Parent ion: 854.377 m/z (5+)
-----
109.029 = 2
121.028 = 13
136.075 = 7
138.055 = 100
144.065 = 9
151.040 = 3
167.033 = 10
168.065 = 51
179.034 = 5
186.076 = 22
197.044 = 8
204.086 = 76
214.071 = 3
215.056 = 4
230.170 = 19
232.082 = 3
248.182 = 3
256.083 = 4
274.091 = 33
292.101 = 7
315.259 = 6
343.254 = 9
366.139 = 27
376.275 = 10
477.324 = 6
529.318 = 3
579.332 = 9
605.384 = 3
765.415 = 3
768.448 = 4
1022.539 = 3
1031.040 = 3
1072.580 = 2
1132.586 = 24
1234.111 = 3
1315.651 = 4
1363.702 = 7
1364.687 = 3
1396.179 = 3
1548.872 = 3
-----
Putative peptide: (tmt)-ALDN(HexNAc4Hex5NeuAc2)SSLYAEYQTK(tmt) at M+2
Posterior probability: 90%
Close rivals: nothing close
PTMs: a TMT 6/10/11-plex tag on the N-terminus, an N-glycan of composition HexNAc4Hex5NeuAc2 on N4 and a TMT 6/10/11-plex tag on K14; Calculated monoisotopic mass: 4264.8556 Da; Matched intensity: 80%; Bond coverage: 5 of 13
Fragment annotation:
136.075  Imm-Y
138.055  HexNAc fragment oxonium
144.065  HexNAc fragment oxonium
168.065  HexNAc-2H2O oxonium
186.076  HexNAc-H2O oxonium
204.086  HexNAc oxonium
230.170  tag ion
274.091  NeuAc-H2O oxonium
292.101  NeuAc oxonium
366.139  HexHexNAc oxonium
376.275  y_1
477.324  y_2
529.318  b_3
605.384  y_3
768.448  y_4
1031.040  Y0^2
1132.586  Y1^2
1234.111  Y2^2
1396.179  Y4^2

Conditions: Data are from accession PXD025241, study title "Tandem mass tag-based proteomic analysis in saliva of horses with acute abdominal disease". The analysed material came from Equus caballus. The sample: material: saliva; mixed conditions: acute abdominal disease and healthy horses with pooled internal standard. Proteins were cut into peptides with trypsin. Tandem mass spectra were obtained on Q Exactive Plus.